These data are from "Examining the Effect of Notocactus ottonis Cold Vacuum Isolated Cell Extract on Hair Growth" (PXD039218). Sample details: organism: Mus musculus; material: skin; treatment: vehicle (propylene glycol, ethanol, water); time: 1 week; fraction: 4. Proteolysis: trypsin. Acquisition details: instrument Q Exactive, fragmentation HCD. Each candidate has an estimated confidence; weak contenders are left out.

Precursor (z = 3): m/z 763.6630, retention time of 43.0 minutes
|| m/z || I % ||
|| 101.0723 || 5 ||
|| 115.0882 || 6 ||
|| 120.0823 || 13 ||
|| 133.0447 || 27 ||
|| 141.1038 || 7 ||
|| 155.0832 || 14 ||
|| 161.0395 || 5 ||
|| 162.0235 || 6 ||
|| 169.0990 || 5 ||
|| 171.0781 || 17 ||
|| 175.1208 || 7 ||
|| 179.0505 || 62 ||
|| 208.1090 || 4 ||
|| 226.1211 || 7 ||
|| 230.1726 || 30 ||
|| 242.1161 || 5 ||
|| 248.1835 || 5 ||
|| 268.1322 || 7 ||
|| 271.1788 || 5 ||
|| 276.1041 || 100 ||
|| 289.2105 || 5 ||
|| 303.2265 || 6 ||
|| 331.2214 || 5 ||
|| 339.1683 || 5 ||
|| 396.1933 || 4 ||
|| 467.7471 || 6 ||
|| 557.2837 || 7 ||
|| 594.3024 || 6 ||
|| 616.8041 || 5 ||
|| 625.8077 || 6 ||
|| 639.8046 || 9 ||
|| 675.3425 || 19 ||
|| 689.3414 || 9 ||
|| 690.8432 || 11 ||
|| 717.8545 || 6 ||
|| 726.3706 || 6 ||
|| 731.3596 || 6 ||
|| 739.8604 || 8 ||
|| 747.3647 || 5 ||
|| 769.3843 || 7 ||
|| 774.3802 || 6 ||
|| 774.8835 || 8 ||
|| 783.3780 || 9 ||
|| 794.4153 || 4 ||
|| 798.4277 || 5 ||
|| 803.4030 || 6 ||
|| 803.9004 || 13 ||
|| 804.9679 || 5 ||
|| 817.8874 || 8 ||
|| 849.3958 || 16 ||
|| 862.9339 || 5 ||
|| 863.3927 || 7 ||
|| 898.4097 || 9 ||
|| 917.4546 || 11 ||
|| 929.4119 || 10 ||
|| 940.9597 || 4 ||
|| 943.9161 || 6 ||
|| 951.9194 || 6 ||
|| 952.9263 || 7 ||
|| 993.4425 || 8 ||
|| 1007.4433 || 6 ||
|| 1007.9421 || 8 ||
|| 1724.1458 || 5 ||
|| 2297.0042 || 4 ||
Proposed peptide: [TMT6plex]-TTC[Carbamidomethyl]WRPSC[Carbamidomethyl]VTSC[Carbamidomethyl]C[Carbamidomethyl]QPC[Carbamidomethyl], probability 99%
Mods: a TMT 6/10/11-plex tag on the N-terminus, carbamidomethylation on C3, carbamidomethylation on C8, carbamidomethylation on C12, carbamidomethylation on C13 and carbamidomethylation on C16
Chemical formula: C88[13C]4H146N27[15N]O30S5
Monoisotopic mass: 2287.9468 Da
Mass error: +8.9 ppm
Share of listed intensity explained: 50%
Bond coverage: 9 of 15
Observed mass: 2287.967 Da
Order not shown by the fragments: T2-R5, P6-C8, C13-Q14
Peaks accounted for: 179.0505 = y1; 276.1041 = y2; 331.2214 = b1; 467.7471 = b5++; 639.8046 = b8++; 689.3414 = b9++; 739.8604 = b10++; 783.3780 = b11++; 863.3927 = b12++; 1007.4433 = b14++; 161.0395 = y1-H2O; 917.4546 = b5-NH3; 774.3802 = b11-H2O++; 303.2265 = a1; 101.0723 = immonium Q; 133.0447 = immonium C(cam); 230.1726 = tag ion; 774.8835 = b11-H2O++ M+1; 1007.9421 = b14++ M+1